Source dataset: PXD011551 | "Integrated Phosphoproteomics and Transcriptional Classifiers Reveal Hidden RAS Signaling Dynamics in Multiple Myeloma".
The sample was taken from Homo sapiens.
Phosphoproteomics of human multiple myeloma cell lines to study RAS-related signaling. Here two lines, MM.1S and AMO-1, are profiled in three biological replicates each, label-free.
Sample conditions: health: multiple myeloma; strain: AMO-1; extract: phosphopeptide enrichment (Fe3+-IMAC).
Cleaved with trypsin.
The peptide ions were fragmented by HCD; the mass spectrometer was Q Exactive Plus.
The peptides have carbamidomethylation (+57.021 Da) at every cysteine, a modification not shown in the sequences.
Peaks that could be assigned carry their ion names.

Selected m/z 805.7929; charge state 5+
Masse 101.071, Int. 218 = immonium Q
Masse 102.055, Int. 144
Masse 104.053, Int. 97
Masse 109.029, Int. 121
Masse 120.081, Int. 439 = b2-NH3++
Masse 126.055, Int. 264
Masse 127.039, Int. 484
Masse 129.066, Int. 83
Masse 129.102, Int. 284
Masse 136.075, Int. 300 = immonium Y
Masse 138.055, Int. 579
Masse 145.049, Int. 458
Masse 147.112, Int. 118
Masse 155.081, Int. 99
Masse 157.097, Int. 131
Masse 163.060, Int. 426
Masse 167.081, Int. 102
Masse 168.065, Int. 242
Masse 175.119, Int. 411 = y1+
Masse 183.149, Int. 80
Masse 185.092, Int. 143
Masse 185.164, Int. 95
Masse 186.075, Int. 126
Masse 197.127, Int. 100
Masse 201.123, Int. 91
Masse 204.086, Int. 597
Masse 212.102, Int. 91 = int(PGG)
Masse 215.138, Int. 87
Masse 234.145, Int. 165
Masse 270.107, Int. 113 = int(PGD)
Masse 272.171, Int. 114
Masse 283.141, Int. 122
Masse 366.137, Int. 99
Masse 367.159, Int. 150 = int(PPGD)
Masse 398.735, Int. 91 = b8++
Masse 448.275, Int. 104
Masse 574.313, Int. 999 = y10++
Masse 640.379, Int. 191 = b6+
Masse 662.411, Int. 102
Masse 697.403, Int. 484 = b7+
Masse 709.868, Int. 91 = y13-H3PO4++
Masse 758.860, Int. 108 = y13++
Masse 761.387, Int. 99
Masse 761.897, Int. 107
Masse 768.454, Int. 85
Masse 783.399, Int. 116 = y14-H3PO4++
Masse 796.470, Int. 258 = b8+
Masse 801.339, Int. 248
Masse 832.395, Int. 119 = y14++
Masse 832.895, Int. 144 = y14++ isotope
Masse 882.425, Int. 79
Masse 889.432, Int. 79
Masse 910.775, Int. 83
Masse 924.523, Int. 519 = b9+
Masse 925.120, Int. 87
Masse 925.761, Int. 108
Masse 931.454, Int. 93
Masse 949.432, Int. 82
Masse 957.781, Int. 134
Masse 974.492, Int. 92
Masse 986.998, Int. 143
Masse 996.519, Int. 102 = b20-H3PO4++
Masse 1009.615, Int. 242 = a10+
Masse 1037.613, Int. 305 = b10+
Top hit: RVVLGDGVQLPPGDYSTT[+79.9663]PGGTLFSTT[+79.9663]PGGTRIIYDR selected as M+1
P(correct): 20%
Competing matches: RVVLGDGVQLPPGDYS[+79.9663]TTPGGTLFSTT[+79.9663]PGGTRIIYDR selected as M+1 15%; RVVLGDGVQLPPGDYSTT[+79.9663]PGGTLFS[+79.9663]TTPGGTRIIYDR selected as M+1 10%; RVVLGDGVQLPPGDYS[+79.9663]TTPGGTLFS[+79.9663]TTPGGTRIIYDR selected as M+1 5%
Neutral mass: 4023.928 Da (M+1 peak)